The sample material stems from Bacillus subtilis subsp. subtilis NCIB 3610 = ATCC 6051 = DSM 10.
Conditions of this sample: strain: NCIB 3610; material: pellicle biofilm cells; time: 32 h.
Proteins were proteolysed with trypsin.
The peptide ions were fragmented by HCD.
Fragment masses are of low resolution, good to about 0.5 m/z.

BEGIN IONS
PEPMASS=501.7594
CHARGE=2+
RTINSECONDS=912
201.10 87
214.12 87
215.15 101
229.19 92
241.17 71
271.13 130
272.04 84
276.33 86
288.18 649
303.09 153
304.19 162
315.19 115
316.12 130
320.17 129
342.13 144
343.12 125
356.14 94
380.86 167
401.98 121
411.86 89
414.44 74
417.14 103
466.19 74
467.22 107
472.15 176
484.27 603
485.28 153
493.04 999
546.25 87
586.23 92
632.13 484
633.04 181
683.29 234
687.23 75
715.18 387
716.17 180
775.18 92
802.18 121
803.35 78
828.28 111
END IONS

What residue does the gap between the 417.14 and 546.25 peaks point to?
A residue mass of 129.04, that of glutamate (E), matches the observed gap of 129.11.

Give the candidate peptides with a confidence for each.
  YRHEELR, probability 98%

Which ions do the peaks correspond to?
| m/z | ion |
|---|---|
| 271.13 | y2-NH3 |
| 288.18 | y2 |
| 303.09 | b2-NH3 |
| 320.17 | b2 |
| 342.13 | y5++ |
| 417.14 | y3 |
| 493.04 | prec-H2O++ |
| 546.25 | y4 |
| 586.23 | b4 |
| 683.29 | y5 |
| 687.23 | a5 |
| 715.18 | b5 |
| 716.17 | b5 iso1 |
| 828.28 | b6 |

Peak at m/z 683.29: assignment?
At m/z 683.29 the ion is y5, which denotes the last 5 residues (HEELR), charge 1+.

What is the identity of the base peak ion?
The ion prec-H2O++ accounts for m/z 493.04: the whole peptide after loss of water.